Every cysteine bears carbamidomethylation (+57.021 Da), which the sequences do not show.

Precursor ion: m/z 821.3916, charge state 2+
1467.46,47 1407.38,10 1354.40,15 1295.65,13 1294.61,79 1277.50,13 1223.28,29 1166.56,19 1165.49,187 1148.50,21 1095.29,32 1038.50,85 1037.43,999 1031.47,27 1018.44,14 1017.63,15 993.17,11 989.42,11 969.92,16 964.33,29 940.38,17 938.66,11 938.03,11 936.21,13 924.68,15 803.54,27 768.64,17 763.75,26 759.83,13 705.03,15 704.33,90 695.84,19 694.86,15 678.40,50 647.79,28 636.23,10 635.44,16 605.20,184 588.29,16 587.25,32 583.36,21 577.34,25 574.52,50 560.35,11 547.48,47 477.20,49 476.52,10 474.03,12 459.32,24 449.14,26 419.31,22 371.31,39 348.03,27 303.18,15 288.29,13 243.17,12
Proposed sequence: AYLEQPDFMQMLR
Confidence in the match: secure
Not ruled out: none
PTMs: none; Precursor mass error: -0.3 ppm
Peak identities:
mz,ion
348.03,b3
419.31,y3
449.14,a4
459.32,b4-H2O
477.20,b4
547.48,y4
577.34,a5
583.36,y9^2
587.25,b5-H2O
605.20,b5
647.79,y10^2
678.40,y5
704.33,y11^2
964.33,b8
1037.43,y8
1038.50,y8 M+1
1095.29,b9
1148.50,y9-NH3
1165.49,y9
1166.56,y9 M+1
1223.28,b10
1294.61,y10
1295.65,y10 M+1
1467.46,b12

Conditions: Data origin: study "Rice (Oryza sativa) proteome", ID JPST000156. Biological source: Oryza sativa. Recorded for this sample: material: undifferentiated cultured cells; extract: tryptic digest. Digestion enzyme: trypsin. For these measurements the instrument was LTQ Orbitrap. The fragment scans are low resolution (about ±0.5 m/z).